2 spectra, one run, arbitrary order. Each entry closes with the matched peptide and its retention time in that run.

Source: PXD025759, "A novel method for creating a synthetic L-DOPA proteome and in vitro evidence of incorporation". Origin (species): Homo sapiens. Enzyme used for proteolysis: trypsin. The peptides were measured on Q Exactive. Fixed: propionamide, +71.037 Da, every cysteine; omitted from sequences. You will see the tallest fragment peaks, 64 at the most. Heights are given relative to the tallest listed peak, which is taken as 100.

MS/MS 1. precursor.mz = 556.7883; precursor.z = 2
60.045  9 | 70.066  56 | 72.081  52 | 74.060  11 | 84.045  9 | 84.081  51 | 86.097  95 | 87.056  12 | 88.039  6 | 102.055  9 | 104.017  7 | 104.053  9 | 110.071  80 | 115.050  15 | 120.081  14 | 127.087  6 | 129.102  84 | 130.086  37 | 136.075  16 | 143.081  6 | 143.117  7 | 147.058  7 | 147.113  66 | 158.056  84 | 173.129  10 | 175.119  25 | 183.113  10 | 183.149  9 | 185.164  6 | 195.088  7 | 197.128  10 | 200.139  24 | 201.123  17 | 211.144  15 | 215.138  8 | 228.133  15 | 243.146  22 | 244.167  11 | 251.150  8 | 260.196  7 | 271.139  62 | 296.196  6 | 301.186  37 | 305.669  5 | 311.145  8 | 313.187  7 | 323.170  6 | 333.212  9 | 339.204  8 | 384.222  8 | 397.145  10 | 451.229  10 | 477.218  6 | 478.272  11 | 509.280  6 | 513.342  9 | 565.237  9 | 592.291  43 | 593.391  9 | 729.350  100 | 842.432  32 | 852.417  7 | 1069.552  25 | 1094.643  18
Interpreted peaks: 147.113 (y1) | 333.212 (y3) | 592.291 (y6) | 729.350 (y7) | 842.432 (y8) | 158.056 (b1) | 271.139 (b2) | 384.222 (b3) | 129.102 (y1-H2O) | 130.086 (y1-NH3) | 243.146 (a2) | 195.088 (internal HG) | 251.150 (internal IH) | 397.145 (internal HGSD) | 60.045 (S immonium) | 72.081 (V immonium) | 84.081 (K-NH3 immonium) | 86.097 (L/I immonium) | 87.056 (N immonium) | 88.039 (D immonium) | 110.071 (H immonium)
Likeliest peptide: (carb)-NIIHGSDSVK, 0.85
tR = 44.0 min

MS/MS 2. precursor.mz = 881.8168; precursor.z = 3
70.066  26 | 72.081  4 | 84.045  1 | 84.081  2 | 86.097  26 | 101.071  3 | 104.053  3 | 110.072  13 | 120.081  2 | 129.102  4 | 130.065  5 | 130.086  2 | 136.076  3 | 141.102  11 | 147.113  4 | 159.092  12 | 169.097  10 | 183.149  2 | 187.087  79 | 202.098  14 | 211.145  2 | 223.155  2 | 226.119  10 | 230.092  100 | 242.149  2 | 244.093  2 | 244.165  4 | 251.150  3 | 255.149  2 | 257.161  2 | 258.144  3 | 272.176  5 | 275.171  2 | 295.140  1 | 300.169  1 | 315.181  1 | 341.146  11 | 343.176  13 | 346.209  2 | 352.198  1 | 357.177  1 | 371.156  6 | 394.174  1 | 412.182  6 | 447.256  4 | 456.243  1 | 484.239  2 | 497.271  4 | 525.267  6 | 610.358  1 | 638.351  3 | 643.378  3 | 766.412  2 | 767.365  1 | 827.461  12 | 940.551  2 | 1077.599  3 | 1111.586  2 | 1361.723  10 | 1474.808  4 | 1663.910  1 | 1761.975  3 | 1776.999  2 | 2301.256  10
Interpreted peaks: 147.113 (y1) | 275.171 (y2) | 346.209 (y3) | 447.256 (y4) | 643.378 (y6) | 827.461 (y8) | 940.551 (y9) | 1077.599 (y10) | 1663.910 (y15) | 1776.999 (y16) | 2301.256 (y22) | 230.092 (b1) | 343.176 (b2) | 129.102 (y1-H2O) | 130.086 (y1-NH3) | 257.161 (y2-H2O) | 258.144 (y2-NH3) | 202.098 (a1) | 315.181 (a2) | 141.102 (internal PA-CO) | 169.097 (internal PA) | 183.149 (internal LP-CO) | 211.145 (internal LP) | 223.155 (internal IH-CO) | 226.119 (internal PAG) | 242.149 (internal LQ) | 244.093 (internal AGD) | 251.150 (internal IH) | 341.146 (internal PAGD) | 352.198 (internal TIH) | 357.177 (internal GDAL) | 412.182 (internal PAGDA) | 497.271 (internal PVTAQ) | 525.267 (internal PAGDAL) | 70.066 (P immonium) | 72.081 (V immonium) | 84.045 (Q-NH3 immonium) | 84.081 (K-NH3 immonium) | 86.097 (L/I immonium) | 101.071 (Q immonium) | 104.053 (M immonium) | 110.072 (H immonium) | 159.092 (W immonium)
Likeliest peptide: (carb)-WLPAGDALLQMITIHLPSPVTAQK, 0.85
tR = 135.6 min